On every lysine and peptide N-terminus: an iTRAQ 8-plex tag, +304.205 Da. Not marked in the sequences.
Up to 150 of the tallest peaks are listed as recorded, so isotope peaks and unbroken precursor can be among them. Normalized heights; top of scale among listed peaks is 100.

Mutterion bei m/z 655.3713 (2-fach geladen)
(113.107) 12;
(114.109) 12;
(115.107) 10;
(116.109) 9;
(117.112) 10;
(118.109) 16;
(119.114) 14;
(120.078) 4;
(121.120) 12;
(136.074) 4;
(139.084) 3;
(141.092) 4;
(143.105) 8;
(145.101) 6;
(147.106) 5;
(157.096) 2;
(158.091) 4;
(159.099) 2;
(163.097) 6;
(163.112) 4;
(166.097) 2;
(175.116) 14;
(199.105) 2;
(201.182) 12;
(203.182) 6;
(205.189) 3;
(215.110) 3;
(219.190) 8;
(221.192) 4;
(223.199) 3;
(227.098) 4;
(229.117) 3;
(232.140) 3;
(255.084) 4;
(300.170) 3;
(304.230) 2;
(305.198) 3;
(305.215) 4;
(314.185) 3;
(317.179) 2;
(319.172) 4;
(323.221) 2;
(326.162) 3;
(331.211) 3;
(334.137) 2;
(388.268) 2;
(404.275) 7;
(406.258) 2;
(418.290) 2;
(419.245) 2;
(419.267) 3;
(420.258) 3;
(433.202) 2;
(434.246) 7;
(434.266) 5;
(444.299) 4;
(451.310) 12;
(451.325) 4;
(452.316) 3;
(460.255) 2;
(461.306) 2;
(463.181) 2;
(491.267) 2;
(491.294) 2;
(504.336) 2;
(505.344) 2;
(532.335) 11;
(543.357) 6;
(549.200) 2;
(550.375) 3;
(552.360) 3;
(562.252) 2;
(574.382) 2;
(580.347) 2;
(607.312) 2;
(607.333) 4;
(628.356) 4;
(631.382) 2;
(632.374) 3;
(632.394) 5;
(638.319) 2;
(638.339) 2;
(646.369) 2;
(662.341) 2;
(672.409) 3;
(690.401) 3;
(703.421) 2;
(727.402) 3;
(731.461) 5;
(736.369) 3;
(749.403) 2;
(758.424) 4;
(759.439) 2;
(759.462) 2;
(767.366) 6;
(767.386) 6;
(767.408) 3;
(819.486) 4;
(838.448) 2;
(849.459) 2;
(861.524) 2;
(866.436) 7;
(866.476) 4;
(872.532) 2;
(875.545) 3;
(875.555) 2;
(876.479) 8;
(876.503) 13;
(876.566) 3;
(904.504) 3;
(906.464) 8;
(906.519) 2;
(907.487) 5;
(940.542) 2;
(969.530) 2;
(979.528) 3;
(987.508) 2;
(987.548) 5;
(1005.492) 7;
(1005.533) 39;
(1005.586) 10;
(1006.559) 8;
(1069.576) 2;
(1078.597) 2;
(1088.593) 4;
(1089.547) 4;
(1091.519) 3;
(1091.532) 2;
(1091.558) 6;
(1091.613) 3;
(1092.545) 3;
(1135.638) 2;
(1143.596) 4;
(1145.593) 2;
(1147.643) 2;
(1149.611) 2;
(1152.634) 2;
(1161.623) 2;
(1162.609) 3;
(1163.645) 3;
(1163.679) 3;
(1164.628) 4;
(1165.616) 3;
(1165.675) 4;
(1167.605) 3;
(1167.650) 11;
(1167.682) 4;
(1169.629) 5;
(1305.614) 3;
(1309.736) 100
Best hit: EGFEVIVGR
Estimated probability: 90%
PTMs: only the fixed ones | Elemental formula: C52[13C]7H96N15[15N]O17 | Precursor mass error: -4.9 ppm | Explained intensity: 37% | Backbone bonds with an ion: 8 of 8 | Source protein: Pyridine nucleotide-disulfide oxidoreductase (TEU_05415, A0A097QTJ9) | Position in protein: 343-351 | Precursor neutral mass: 1308.728 Da | Stretches of unproven order: none
Ion assignments:
- 113.107: reporter ion
- 114.109: reporter ion
- 115.107: reporter ion
- 116.109: reporter ion
- 117.112: reporter ion
- 118.109: reporter ion
- 119.114: reporter ion
- 121.120: reporter ion
- 158.091: y1-NH3
- 175.116: y1
- 215.110: y2-NH3
- 232.140: y2
- 305.215: intact tag
- 314.185: y3-NH3
- 331.211: y3
- 406.258: a1
- 444.299: y4
- 543.357: y5
- 638.339: b3
- 646.369: parent-H2O^2
- 672.409: y6
- 767.386: b4
- 819.486: y7
- 876.503: y8
- 979.528: b6
- 1078.597: b7
- 1135.638: b8
- 1309.736: parent

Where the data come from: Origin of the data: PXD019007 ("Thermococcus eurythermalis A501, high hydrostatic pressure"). Species sampled: Thermococcus eurythermalis. Sample details: strain: A501; material: cells; medium: Thermococcales rich medium; genome: CP008887-CP008888. Enzyme: trypsin. The measurements were made on TripleTOF 5600.